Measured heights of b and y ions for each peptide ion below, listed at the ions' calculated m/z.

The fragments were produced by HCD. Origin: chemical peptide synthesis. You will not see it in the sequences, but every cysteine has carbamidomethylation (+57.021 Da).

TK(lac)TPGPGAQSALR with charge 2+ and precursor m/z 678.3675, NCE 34
(175.119, 30) <y1>
(288.203, 7) <y2>
(302.171, 324) <b2>
(359.240, 7) <y3>
(391.706, 2) <b8^2>
(400.225, 125) <y8^2>
(403.219, 347) <b3>
(428.735, 39) <y9^2>
(446.272, 28) <y4>
(477.262, 190) <y10^2>
(500.271, 2) <b4>
(527.786, 87) <y11^2>
(557.293, 3) <b5>
(574.331, 26) <y5>
(645.368, 19) <y6>
(702.389, 34) <y7>
(782.404, 4) <b8>
(799.442, 125) <y8>
(856.464, 142) <y9>
(953.516, 999) <y10>
(1054.564, 291) <y11>

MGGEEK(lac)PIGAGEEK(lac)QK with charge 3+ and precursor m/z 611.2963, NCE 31
(138.089, 12) <y2^2>
(147.113, 346) <y1>
(189.069, 71) <b2>
(246.091, 90) <b3>
(275.171, 148) <y2>
(352.650, 156) <b6^2>
(375.133, 115) <b4>
(395.701, 54) <y6^2>
(431.219, 39) <y7^2>
(475.287, 182) <y3>
(486.229, 44) <b9^2>
(504.176, 142) <b5>
(516.272, 28) <y9^2>
(550.258, 10) <b11^2>
(564.798, 111) <y10^2>
(604.330, 257) <y4>
(664.856, 8) <y11^2>
(704.292, 465) <b6>
(790.394, 631) <y6>
(793.899, 10) <y13^2>
(801.345, 137) <b7>
(861.431, 326) <y7>
(914.429, 35) <b8>
(918.453, 999) <y8>
(971.450, 112) <b9>
(1031.537, 175) <y9>
(1128.589, 221) <y10>
(1228.551, 6) <b12>
(1328.706, 13) <y11>
(1586.791, 16) <y13>

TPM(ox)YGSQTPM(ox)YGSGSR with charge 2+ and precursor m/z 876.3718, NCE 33
(175.119, 94) <y1>
(199.108, 221) <b2>
(262.151, 36) <y2>
(319.172, 156) <y3>
(346.143, 193) <b3>
(406.204, 119) <y4>
(435.692, 46) <y8^2>
(463.226, 363) <y5>
(486.216, 9) <y9^2>
(509.206, 127) <b4>
(566.228, 72) <b5>
(626.289, 250) <y6>
(653.260, 41) <b6>
(703.804, 16) <y13^2>
(773.325, 52) <y7>
(777.322, 17) <y14^2>
(781.319, 60) <b7>
(825.848, 131) <y15^2>
(870.377, 999) <y8>
(882.366, 49) <b8>
(971.425, 407) <y9>
(1099.484, 167) <y10>
(1126.454, 7) <b10>
(1186.516, 244) <y11>
(1243.537, 585) <y12>
(1406.600, 365) <y13>
(1553.636, 56) <y14>

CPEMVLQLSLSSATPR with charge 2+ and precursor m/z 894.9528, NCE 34
(175.119, 261) <y1>
(258.091, 223) <b2>
(272.172, 170) <y2>
(373.219, 167) <y3>
(387.133, 999) <b3>
(444.257, 33) <y4>
(518.174, 405) <b4>
(530.293, 28) <y10^2>
(531.289, 93) <y5>
(617.242, 242) <b5>
(618.321, 164) <y6>
(730.326, 54) <b6>
(818.437, 515) <y8>
(858.385, 32) <b7>
(931.521, 449) <y9>
(1059.579, 576) <y10>
(1172.663, 939) <y11>
(1271.732, 390) <y12>
(1402.772, 200) <y13>
(1531.815, 93) <y14>

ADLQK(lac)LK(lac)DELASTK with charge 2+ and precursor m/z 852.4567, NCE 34
(147.113, 252) <y1>
(187.071, 113) <b2>
(248.160, 170) <y2>
(300.155, 300) <b3>
(335.193, 502) <y3>
(406.230, 368) <y4>
(428.214, 139) <b4>
(519.314, 243) <y5>
(628.330, 305) <b5>
(638.853, 78) <y10^2>
(648.356, 250) <y6>
(741.414, 51) <b6>
(763.383, 575) <y7>
(963.499, 999) <y8>
(1076.583, 991) <y9>
(1185.600, 67) <b9>
(1276.699, 758) <y10>
(1404.758, 184) <y11>

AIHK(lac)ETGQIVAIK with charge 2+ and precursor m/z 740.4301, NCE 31
(147.113, 317) <y1>
(185.128, 60) <b2>
(260.197, 267) <y2>
(322.187, 342) <b3>
(331.234, 357) <y3>
(405.211, 18) <b7^2>
(430.302, 115) <y4>
(469.241, 160) <b8^2>
(522.303, 168) <b4>
(525.783, 249) <b9^2>
(543.386, 56) <y5>
(575.317, 81) <b10^2>
(648.370, 999) <y11^2>
(651.346, 162) <b5>
(728.466, 14) <y7>
(752.394, 6) <b6>
(809.415, 106) <b7>
(829.514, 84) <y8>
(937.474, 232) <b8>
(958.557, 320) <y9>
(1050.558, 195) <b9>
(1149.626, 150) <b10>
(1158.673, 216) <y10>
(1220.663, 119) <b11>
(1295.732, 9) <y11>